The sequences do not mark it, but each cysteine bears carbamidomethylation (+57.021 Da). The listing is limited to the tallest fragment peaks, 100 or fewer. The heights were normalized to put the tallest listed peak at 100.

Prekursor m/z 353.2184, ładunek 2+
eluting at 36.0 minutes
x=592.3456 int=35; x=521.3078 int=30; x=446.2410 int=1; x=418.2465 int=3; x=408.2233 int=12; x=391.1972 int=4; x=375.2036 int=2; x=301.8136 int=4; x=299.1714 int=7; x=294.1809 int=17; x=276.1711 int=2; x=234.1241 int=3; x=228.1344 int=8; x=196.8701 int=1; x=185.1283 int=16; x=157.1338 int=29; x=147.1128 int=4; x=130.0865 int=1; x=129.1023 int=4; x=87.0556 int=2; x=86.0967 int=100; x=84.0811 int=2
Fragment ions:
ion	m/z
y1+ +K	147.1128
y2+ +F	294.1809
y5+ +AGV	521.3078
b2+ +AL	185.1283
y1-H2O+	129.1023
y1-NH3+	130.0865
y2-H2O+	276.1711
a2+	157.1338
AGV internal	228.1344
AGVF internal	375.2036
K-NH3 immonium	84.0811
L/I immonium	86.0967
Best match: ALAGVFK
ID confidence: 85%
Lower-ranked matches: other 15%
Mods: none | Elemental formula: C34H56N8O8 | Monoisotopic mass: 704.4221 Da | Error: +0.2 ppm | Matched intensity: 75% | Cleavages seen: 3 of 6 | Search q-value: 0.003 | Source protein: Protein kinase domain-containing protein (SMACR_03392, A0A8S8ZQ07) | Protein positions: 2-8 | Taxon: Sordaria macrospora | Residues the ladder does not order: A1-L2, A3-V5

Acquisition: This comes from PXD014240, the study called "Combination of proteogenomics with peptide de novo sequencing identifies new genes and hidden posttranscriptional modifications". The specimen is from Sordaria macrospora. Conditions of this sample: strain: R19027 (wild type); genotype: wild type; genome: PRJNA391581; material: mycelium; time: 7 days; medium: BMM liquid medium; method: trypsin digestion, pH 8. enzyme=trypsin.